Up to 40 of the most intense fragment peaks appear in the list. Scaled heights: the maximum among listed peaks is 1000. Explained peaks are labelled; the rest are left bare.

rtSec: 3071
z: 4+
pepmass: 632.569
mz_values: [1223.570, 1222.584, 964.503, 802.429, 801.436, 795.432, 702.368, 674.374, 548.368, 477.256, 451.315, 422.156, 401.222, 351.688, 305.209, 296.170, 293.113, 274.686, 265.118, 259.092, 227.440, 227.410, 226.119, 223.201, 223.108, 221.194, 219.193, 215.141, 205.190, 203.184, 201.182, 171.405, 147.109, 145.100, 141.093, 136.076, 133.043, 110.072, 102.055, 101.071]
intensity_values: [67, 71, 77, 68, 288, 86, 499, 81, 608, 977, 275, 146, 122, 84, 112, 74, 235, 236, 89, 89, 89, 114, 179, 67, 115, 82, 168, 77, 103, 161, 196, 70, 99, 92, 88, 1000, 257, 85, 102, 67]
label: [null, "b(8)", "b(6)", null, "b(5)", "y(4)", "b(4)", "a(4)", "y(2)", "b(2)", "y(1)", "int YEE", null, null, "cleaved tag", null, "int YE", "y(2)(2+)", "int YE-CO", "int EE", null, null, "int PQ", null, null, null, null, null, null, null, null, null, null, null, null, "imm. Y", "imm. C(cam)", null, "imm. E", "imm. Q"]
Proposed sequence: [+304.2054]-GDPQVYEELFSYSC[+57.0215]PK[+304.2054]
Certainty: confident
Mods: an iTRAQ 8-plex tag on the N-terminus, carbamidomethylation on C14 and an iTRAQ 8-plex tag on K16; Formula: C100[13C]14H171N25[15N]2O35S; Calculated monoisotopic mass: 2526.2562 Da; Matched intensity: 73%; Cleavages seen: 8 of 15; Source protein: Eukaryotic translation initiation factor 3 subunit L (EIF3L, A0A8C2SG83); Position in protein: 404-419; Protein's organism: Capra hircus; Residues the ladder does not order: G1-D2, P3-Q4, L9-Y12, S13-C14

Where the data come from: Source organism: Capra hircus. Ovarian proteins extracted, trypsin digested, iTRAQ labelled and pooled; Easy-nLC 1200 C18 nano-LC (60 min gradient) coupled to Orbitrap Exploris 480, nano-ESI positive, data-dependent acquisition with HCD. The sample: strain: Anhui white goat; material: ovary; itraq mix: prepubertal and pubertal ovaries. Proteolytic enzyme: trypsin.